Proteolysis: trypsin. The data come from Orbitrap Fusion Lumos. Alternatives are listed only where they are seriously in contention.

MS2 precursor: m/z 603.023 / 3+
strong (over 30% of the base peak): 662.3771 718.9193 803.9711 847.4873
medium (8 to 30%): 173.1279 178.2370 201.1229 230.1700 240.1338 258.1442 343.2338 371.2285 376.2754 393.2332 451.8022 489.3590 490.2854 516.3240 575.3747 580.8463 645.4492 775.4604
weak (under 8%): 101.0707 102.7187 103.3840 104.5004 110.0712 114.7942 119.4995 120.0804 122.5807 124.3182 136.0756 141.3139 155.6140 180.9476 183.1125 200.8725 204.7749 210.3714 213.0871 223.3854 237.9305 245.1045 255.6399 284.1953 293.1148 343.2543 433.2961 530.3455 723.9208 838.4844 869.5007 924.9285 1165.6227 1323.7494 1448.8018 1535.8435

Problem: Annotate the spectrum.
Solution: y1 +K(tmt) at 376.2754; y2 +L at 489.3590; y4 +GV at 645.4492; y6++ +TR at 451.8022; y7++ +E at 516.3240; y8++ +E at 580.8463; y9 +Y at 1323.7494; y9++ at 662.3771; y10++ +I at 718.9193; y11++ +L at 775.4604; y12++ +G at 803.9711; y13++ +S at 847.4873; b2 +IS at 201.1229; b3 +G at 258.1442; b4 +L at 371.2285; y13-H2O++ at 838.4844; b2-H2O at 183.1125; b3-H2O at 240.1338; a2 at 173.1279; a4 at 343.2338; int(GLI) at 284.1953; int(YE) at 293.1148; imm. Y at 136.0756; tag ion at 230.1700

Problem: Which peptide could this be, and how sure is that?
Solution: ISGLIYEETRGVLK(tmt), very strong, 99%

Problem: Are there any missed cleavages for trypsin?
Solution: Cleavage did not occur after R10; the total is 1.

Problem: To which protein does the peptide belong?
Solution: Histone H4 (A0ABI7YUK7), residues 47 to 60; it is shared, with other genes numbering 1.

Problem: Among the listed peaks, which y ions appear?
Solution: y1, y2, y4, y6, y7, y8, y9, y10, y11, y12 and y13.

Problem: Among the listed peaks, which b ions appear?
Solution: b2, b3 and b4.